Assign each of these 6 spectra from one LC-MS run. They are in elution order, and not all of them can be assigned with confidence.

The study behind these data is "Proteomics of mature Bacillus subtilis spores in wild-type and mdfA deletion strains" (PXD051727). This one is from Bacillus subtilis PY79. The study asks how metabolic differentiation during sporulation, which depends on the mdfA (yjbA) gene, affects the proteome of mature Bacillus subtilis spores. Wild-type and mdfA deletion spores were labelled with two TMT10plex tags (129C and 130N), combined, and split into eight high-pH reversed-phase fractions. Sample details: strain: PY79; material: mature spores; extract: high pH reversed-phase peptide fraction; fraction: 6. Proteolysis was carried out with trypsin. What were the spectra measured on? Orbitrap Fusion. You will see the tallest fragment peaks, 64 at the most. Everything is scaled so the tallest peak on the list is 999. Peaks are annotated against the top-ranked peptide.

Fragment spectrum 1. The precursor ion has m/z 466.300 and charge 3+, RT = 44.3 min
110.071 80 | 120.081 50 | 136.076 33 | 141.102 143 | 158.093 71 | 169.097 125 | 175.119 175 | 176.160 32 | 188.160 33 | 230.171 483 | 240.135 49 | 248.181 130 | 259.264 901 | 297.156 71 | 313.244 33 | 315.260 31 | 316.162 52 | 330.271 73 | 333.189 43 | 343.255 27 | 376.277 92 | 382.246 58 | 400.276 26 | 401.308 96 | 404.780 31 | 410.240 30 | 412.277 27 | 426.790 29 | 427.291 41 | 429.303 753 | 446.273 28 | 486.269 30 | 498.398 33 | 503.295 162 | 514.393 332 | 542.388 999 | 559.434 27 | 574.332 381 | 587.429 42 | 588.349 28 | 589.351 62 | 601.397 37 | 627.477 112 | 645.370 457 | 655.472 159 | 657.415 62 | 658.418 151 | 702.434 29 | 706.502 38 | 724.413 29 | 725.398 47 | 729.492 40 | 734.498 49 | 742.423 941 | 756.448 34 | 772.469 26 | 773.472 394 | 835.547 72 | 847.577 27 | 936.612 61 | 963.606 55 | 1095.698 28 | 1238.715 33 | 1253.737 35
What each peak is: y1 (175.119), y3 (333.189), y4 (446.273), y5 (503.295), y6 (574.332), y7 (645.370), y8 (742.423), b2 (429.303), b3 (542.388), b4 (655.472), y1-NH3 (158.093), y3-NH3 (316.162), y5-NH3 (486.269), y8-H2O (724.413), y8-NH3 (725.398), a1 (330.271), a2 (401.308), a3 (514.393), a4 (627.477), internal-PA-CO (141.102), internal-PA (169.097), internal-PAA (240.135), internal-PAAG (297.156), internal-PAAGL (410.240), tag ion (230.171)
Candidates, best first: {"K[TMT6plex]AIIPAAGLGTR": "fairly high", "[TMT6plex]-KAIIPAAGLGTR": "very low"}
The fragments leave the site open.
PTMs: a TMT 6/10/11-plex tag on K1
Elemental formula: C60[13C]4H114N17[15N]O16
Calculated monoisotopic mass: 1395.8765 Da
Neutral mass: 1395.878 Da

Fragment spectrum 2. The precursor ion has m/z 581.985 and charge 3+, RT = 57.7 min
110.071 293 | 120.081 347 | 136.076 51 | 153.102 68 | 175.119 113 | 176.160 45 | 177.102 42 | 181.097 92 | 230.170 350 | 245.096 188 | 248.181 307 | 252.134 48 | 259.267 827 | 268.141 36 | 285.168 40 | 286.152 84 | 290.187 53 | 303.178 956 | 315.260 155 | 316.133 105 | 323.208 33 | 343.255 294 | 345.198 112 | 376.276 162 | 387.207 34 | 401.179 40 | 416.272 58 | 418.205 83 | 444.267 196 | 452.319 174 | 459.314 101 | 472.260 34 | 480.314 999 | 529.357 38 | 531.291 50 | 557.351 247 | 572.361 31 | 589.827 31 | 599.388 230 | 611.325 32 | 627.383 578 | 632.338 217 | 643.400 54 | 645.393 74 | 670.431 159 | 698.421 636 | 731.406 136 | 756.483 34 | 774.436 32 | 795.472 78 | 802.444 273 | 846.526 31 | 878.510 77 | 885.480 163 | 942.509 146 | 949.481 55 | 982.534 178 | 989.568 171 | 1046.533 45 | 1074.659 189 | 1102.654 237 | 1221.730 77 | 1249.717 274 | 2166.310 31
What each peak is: y1 (175.119), y2 (303.178), y3 (418.205), y4 (531.291), y5 (632.338), y6 (731.406), y7 (802.444), y8 (949.481), y9 (1046.533), b1 (343.255), b2 (480.314), b3 (627.383), b4 (698.421), b5 (795.472), b6 (942.509), y2-H2O (285.168), y2-NH3 (286.152), y3-NH3 (401.179), y8-CH4SO (885.480), y9-CH4SO (982.534), b6-CH4SO (878.510), a1 (315.260), a2 (452.319), a3 (599.388), internal-PM[Oxidation] (245.096), internal-APM[Oxidation] (316.133), immonium H (110.071), immonium F (120.081), tag ion (230.170)
Candidates, best first: {"[TMT6plex]-IHFAPM[Oxidation]AVTLN[Deamidated]QR": "high"}
PTMs: a TMT 6/10/11-plex tag on the N-terminus, oxidation on M6 and deamidation on N11
Elemental formula: C75[13C]4H127N20[15N]O21S
Calculated monoisotopic mass: 1742.9341 Da
Neutral mass: 1742.933 Da

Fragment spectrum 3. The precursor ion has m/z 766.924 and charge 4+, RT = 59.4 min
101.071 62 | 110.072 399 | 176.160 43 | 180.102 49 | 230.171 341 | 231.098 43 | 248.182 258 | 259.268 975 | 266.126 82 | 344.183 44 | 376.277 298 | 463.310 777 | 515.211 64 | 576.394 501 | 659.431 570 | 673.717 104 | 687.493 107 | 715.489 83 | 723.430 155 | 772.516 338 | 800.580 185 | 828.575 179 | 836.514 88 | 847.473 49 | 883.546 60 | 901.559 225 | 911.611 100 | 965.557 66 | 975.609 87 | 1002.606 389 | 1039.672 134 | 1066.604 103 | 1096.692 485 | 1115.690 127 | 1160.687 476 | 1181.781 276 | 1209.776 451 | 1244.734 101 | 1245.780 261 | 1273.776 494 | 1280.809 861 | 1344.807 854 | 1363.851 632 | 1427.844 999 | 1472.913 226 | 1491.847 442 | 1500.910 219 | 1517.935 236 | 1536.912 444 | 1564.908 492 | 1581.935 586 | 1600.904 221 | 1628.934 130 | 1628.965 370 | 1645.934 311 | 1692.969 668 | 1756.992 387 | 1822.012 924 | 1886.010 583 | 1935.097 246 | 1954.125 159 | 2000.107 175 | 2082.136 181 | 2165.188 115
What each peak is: y1 (376.277), y2 (463.310), y3 (576.394), y4 (723.430), y5 (836.514), y6 (965.557), y7 (1066.604), b2 (715.489), b3 (828.575), b9 (1491.847), b12 (1886.010), y4-CH4SO (659.431), y5-CH4SO (772.516), y6-CH4SO (901.559), y7-CH4SO (1002.606), y8-CH4SO (1115.690), y9-CH4SO (1244.734), b14-H2O (2082.136), a2 (687.493), a3 (800.580), internal-EIT (344.183), immonium Q (101.071), immonium H (110.072), tag ion (230.171)
Candidates, best first: {"[TMT6plex]-K[TMT6plex]QLM[Dioxidation]QGIAMHQEITELM[Oxidation]ISK[TMT6plex]": "medium", "[TMT6plex]-K[TMT6plex]QLMQGIAM[Dioxidation]HQEITELM[Oxidation]ISK[TMT6plex]": "very low"}
The fragments leave the site open.
Neutral mass: 3063.667 Da

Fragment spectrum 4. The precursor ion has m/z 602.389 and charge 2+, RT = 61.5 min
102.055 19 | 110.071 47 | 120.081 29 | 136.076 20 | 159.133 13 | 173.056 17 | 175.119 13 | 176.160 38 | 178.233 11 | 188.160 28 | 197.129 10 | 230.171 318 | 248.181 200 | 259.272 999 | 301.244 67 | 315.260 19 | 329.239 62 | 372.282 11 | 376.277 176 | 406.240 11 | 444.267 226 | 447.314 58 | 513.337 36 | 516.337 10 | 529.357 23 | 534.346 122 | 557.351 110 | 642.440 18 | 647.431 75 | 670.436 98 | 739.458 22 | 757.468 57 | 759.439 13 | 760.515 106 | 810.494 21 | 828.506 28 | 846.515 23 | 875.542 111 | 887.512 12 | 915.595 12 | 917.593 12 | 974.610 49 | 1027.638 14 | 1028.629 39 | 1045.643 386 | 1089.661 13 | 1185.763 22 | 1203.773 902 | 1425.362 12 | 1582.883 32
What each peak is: y1 (376.277), y2 (447.314), y3 (534.346), y4 (647.431), y5 (760.515), y6 (875.542), b1 (329.239), b2 (444.267), b3 (557.351), b4 (670.436), b5 (757.468), b6 (828.506), y3-H2O (516.337), b5-H2O (739.458), b6-H2O (810.494), a1 (301.244), a3 (529.357), a4 (642.440), prec (1203.773), tag ion (230.171)
Candidates, best first: {"[TMT6plex]-VN[Deamidated]LLSAK[TMT6plex]": "high"}
PTMs: a TMT 6/10/11-plex tag on the N-terminus, deamidation on N2 and a TMT 6/10/11-plex tag on K7
Elemental formula: C49[13C]8H100N10[15N]2O15
Calculated monoisotopic mass: 1202.7640 Da
Neutral mass: 1202.763 Da

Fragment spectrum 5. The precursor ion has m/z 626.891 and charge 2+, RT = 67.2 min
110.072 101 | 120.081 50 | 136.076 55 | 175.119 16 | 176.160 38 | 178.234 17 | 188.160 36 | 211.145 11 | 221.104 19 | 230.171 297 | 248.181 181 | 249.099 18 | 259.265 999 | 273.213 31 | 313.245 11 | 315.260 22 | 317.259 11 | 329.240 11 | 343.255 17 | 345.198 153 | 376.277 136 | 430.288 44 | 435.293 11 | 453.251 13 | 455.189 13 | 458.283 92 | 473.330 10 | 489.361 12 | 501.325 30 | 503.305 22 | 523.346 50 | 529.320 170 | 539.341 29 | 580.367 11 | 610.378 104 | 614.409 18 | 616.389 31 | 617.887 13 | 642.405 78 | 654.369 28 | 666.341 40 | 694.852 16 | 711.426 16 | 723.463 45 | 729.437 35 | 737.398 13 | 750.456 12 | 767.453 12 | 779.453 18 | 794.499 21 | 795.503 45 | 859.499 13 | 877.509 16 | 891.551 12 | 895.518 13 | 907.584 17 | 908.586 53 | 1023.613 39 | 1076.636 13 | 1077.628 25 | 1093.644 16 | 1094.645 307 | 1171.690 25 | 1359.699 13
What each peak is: y1 (376.277), y2 (523.346), y3 (610.378), y4 (723.463), y5 (794.499), y6 (907.584), b1 (345.198), b2 (458.283), b3 (529.320), b4 (642.405), b5 (729.437), b5-H2O (711.426), a2 (430.288), a3 (501.325), a4 (614.409), immonium F (120.081), tag ion (230.171), y5 M+1 (795.503), y6 M+1 (908.586)
Candidates, best first: {"[TMT6plex]-DLAISFK[TMT6plex] picked at isotope +1": "high"}
PTMs: a TMT 6/10/11-plex tag on the N-terminus and a TMT 6/10/11-plex tag on K7
Elemental formula: C53[13C]8H100N10[15N]2O15
Calculated monoisotopic mass: 1250.7640 Da
Neutral mass: 1251.767 Da (M+1 peak)

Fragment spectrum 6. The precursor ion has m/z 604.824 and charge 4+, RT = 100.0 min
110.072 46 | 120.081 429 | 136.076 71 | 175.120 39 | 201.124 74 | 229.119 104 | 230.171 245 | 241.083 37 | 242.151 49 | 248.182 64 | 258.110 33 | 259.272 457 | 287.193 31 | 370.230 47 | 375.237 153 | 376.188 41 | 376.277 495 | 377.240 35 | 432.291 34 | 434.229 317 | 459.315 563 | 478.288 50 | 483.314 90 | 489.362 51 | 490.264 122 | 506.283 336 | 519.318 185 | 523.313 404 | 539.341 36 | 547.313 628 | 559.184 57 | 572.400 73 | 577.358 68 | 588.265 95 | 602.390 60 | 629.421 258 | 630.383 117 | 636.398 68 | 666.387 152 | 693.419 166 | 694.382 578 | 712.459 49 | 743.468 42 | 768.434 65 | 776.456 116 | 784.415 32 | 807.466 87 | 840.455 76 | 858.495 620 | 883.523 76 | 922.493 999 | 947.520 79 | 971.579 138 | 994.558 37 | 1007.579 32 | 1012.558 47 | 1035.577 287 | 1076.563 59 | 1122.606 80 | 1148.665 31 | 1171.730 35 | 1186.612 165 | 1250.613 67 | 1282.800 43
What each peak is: y1 (376.277), y5 (840.455), b1 (287.193), b2 (434.229), b3 (547.313), b4 (694.382), b5 (807.466), b6 (922.493), b7 (1035.577), b8 (1148.665), y3-H2O (602.390), y9-H2O (1250.613), b2-CH4SO (370.230), b3-CH4SO (483.314), b4-CH4SO (630.383), b5-CH4SO (743.468), b6-CH4SO (858.495), b7-CH4SO (971.579), a3 (519.318), a4 (666.387), a7 (1007.579), internal-LD-CO (201.124), internal-LD (229.119), internal-IQ (242.151), internal-QE (258.110), internal-FLD (376.188), immonium F (120.081), tag ion (230.171)
Candidates, best first: {"[TMT6plex]-GM[Oxidation]LFLDLIQEGNM[Dioxidation]GLMK[TMT6plex]": "low", "[TMT6plex]-GM[Oxidation]LFLDLIQEGNMGLM[Dioxidation]K[TMT6plex]": "low"}
The fragments leave the site open.
Neutral mass: 2415.267 Da